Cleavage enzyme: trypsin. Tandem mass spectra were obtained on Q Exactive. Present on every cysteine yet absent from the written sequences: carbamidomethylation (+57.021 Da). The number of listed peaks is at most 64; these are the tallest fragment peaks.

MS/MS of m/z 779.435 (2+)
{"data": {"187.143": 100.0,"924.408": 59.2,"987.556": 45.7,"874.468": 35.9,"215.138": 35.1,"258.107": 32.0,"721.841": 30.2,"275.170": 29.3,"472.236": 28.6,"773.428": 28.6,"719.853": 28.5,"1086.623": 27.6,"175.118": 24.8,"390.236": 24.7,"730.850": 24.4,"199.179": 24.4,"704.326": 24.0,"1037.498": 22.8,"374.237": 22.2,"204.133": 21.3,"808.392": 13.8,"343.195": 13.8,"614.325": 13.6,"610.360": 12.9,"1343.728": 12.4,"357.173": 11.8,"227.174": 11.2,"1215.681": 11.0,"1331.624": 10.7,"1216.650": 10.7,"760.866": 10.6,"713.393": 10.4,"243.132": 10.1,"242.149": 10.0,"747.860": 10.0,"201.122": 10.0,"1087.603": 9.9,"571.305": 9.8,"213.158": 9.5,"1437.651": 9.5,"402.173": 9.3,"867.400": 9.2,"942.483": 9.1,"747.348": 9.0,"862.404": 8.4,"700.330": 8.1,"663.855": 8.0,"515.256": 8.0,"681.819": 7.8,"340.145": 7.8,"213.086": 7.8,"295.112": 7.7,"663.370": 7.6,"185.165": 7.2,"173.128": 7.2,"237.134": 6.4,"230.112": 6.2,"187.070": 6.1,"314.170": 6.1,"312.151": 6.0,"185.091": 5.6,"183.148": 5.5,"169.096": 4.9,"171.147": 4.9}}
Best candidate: LTQESSTNIIKLPN
ID confidence: fairly confident
Modifications: none
Elemental formula: C67H116N18O24
Monoisotopic mass: 1556.8410 Da
Share of listed intensity explained: 24%
Fragment assignments: 187.143 = a2, 215.138 = b2, 472.236 = b4, 1086.623 = y10, 343.195 = b3, 1343.728 = y12, 713.393 = b13++, 747.348 = b7, 663.855 = y12-NH3++, 213.086 = y2-NH3, 230.112 = y2